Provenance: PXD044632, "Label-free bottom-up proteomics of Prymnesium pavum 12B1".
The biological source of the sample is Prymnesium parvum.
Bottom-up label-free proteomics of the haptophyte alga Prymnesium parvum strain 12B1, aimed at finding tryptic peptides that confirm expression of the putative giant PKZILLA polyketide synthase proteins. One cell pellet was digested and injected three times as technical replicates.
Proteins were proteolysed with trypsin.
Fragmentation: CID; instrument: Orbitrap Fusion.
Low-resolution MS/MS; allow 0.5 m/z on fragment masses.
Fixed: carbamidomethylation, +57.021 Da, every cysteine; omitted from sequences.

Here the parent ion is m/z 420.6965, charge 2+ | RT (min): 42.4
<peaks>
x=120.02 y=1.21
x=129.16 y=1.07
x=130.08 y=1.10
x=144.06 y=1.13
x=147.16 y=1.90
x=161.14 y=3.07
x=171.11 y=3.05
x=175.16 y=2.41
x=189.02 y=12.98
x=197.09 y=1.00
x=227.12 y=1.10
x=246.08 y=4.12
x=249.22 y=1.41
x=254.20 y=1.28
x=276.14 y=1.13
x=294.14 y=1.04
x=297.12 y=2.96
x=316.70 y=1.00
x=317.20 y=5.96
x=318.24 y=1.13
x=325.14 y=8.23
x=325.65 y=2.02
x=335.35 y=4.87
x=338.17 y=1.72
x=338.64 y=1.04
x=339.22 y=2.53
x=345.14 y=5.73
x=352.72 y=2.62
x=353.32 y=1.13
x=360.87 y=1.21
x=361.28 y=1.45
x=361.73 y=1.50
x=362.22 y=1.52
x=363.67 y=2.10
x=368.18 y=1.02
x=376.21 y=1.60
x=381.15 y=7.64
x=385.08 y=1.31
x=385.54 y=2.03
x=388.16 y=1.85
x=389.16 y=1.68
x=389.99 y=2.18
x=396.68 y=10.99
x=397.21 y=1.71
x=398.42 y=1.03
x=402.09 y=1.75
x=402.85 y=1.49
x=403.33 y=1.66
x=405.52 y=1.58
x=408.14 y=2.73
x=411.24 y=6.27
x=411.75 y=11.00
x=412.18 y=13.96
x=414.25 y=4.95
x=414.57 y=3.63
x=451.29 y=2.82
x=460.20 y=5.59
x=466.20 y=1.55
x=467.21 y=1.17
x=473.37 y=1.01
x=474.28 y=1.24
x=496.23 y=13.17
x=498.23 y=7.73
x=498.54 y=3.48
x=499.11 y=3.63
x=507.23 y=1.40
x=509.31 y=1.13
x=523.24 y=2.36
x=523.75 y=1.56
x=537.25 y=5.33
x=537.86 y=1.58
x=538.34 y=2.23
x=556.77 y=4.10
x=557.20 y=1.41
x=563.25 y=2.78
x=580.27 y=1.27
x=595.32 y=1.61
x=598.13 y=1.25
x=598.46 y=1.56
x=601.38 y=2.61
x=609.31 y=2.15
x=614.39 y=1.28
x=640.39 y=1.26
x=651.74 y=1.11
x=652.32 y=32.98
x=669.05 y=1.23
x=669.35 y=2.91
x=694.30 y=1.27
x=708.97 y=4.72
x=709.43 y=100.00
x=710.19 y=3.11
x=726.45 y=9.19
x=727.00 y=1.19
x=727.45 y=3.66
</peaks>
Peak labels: y3 +SFK at 381.15, y4 +D at 496.23, y6 +GV at 652.32, y7 +G at 709.43, b2 +MG at 189.02, b3 +G at 246.08, b4 +V at 345.14, b5 +D at 460.20, b2-H2O at 171.11, a2 at 161.14, p-H2O++ at 411.75
Peptide call: MGGVDSFK
Estimated confidence: near certain
Mods: none | Molecular formula: C36H57N9O12S | Calculated monoisotopic mass: 839.3847 Da | Precursor error: -7.5 ppm | Backbone bonds with an ion: 5 of 7 | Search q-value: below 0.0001 | Residues the ladder does not order: S6-K8